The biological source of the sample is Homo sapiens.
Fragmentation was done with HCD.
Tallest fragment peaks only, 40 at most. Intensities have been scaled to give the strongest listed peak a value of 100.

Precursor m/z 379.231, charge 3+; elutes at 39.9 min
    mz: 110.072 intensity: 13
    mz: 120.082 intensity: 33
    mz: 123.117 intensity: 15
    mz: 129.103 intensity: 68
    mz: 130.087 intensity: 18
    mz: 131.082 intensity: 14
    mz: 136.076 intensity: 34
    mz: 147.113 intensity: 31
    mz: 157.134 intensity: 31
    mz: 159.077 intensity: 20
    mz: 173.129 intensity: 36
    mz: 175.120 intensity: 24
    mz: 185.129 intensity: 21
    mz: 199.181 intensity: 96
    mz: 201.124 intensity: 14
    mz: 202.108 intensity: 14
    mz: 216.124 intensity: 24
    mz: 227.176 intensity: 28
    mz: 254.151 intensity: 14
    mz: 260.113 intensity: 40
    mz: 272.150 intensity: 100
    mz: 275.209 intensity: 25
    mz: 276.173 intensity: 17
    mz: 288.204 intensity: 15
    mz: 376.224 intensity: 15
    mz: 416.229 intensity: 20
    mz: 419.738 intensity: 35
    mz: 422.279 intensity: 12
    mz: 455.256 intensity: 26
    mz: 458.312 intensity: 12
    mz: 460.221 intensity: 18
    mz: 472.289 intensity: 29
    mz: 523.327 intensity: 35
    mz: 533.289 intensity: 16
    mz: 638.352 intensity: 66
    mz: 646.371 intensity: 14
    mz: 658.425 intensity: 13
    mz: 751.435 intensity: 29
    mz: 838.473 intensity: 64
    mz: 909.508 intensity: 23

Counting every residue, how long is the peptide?
It has 10 residues.

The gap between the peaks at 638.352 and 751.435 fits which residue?
Peak-to-peak difference 113.083; matches leucine or isoleucine (L/I), residue mass 113.084.

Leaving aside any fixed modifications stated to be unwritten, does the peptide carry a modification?
No, there is none to report.

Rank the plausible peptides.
{"ILASLDTFKK": 0.99}

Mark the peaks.
120.082: Imm-F; 129.103: y1-H2O+; 130.087: y1-NH3+; 131.082: AS-CO internal; 147.113: y1+; 157.134: LA-CO internal; 159.077: AS internal; 173.129: SL-CO internal; 185.129: LA internal; 199.181: a2+; 201.124: SL internal; 227.176: b2+; 275.209: y2+; 276.173: FK internal; 376.224: y6++; 419.738: y7++; 422.279: y3+; 455.256: y8++; 523.327: y4+; 638.352: y5+; 751.435: y6+; 838.473: y7+; 909.508: y8+

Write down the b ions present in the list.
b2.

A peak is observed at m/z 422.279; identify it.
The ion observed at m/z 422.279 is y3+. It represents the last 3 residues (FKK), charge 1+.